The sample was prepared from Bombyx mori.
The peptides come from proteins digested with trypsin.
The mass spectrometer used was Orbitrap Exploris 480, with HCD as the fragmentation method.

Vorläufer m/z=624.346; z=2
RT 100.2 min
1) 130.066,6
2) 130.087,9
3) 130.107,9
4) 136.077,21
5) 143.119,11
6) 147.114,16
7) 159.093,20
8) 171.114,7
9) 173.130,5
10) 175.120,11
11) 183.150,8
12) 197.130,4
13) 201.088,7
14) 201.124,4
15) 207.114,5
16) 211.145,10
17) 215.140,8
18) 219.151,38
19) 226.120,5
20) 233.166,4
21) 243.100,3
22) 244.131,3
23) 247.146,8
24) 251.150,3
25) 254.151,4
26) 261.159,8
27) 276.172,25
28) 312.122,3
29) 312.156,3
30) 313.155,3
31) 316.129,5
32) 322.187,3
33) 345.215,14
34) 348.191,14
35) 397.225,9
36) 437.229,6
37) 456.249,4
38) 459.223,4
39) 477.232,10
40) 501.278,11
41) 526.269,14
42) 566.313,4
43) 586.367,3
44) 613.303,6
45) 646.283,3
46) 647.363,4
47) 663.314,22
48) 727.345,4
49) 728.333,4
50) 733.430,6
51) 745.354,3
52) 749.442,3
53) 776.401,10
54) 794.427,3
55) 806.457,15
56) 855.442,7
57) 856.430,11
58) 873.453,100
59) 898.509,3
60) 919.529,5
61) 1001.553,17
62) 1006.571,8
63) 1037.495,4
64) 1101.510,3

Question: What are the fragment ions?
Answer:
- y1 +K, 147.114
- y2 +N, 261.159
- y3 +S, 348.191
- y4 +E, 477.232
- y5 +W, 663.314
- y6 +L, 776.401
- y7 +P, 873.453
- y7 2+, 437.229
- y8 +K, 1001.553
- y8 2+, 501.278
- b2 +VF, 247.146
- y1-NH3, 130.087
- y2-NH3, 244.131
- y4-H2O, 459.223
- y5-NH3, 646.283
- y7-H2O, 855.442
- y7-NH3, 856.430
- a2, 219.151
- internal-PL-CO, 183.150
- internal-PL, 211.145
- internal-FK, 276.172
- internal-WE, 316.129
- internal-PLW, 397.225
- internal-PLWE, 526.269
- internal-PLWES, 613.303
- internal-PLWESN, 727.345
- immonium W, 159.093

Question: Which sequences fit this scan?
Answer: {"VFKPLWESNK": "99%"}

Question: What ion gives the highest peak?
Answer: m/z 873.453: y7, the last 7 residues (PLWESNK), charge 1+.

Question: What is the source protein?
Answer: 30K protein 24 (101735775, H9B457), residues 134 to 143.

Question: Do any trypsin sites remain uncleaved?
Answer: There are none.